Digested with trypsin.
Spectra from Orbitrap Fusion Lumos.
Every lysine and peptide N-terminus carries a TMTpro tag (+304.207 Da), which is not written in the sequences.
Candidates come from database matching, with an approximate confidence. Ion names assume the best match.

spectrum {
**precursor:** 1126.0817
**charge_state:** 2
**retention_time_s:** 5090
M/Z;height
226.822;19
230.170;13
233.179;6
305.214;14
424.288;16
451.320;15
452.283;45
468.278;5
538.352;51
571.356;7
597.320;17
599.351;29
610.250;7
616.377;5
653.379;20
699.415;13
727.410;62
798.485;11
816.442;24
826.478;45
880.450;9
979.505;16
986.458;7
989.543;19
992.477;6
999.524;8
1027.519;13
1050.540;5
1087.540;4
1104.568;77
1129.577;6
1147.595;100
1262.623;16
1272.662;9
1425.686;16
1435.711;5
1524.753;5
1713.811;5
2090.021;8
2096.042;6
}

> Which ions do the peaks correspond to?
y1 +K 451.320, y2 +S 538.352, y3 +D 653.379, y4 +Y 816.442, y5 +Y 979.505, y6 +A 1050.540, y7 +P 1147.595, y8 +D 1262.623, y9 +Y 1425.686, y10 +V 1524.753, b1 +F 452.283, b2 +F 599.351, b3 +Q 727.410, b4 +V 826.478, b5 +Y 989.543, b6 +D 1104.568, b8 +PA 1272.662, b9 +Y 1435.711, b11 +YD 1713.811, y7-H2O 1129.577, b6-NH3 1087.540, a1 424.288, a2 571.356, a3 699.415, a4 798.485, PAYYD internal 610.250, whole tag 305.214

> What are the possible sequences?
FFQVYDPAYYDSK
Posterior probability: 99%
Close rivals: -